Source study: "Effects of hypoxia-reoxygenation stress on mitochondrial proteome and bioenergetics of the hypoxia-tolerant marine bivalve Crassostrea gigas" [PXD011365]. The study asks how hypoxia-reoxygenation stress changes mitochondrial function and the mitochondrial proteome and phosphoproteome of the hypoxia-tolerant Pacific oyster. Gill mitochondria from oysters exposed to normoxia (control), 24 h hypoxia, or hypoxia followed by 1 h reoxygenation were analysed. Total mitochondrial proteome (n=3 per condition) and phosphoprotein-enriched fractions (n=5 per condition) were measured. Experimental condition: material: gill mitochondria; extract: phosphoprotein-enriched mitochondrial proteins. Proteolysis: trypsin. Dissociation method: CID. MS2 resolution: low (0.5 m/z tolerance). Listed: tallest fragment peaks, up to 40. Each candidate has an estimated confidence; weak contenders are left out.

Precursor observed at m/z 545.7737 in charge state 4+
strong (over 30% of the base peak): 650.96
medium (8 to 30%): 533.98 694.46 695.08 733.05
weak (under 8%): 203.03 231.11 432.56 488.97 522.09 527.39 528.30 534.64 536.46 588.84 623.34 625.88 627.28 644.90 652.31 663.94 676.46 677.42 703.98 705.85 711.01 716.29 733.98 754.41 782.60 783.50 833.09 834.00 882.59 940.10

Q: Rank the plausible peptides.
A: VMADVTVLTDMWKEEEKR
Conf.: 0.99

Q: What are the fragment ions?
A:
a2	203.03
b2	231.11
y15(3+)	627.28
y16(3+)	650.96
y10(2+)	676.46
y17(3+)	694.46
y11(2+)	733.05
y12(2+)	782.60
y13(2+)	833.09

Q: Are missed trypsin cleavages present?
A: The count is 2, after K13 and K17.

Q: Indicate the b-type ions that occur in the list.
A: b2.

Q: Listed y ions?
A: y10, y11, y12, y13, y15, y16 and y17.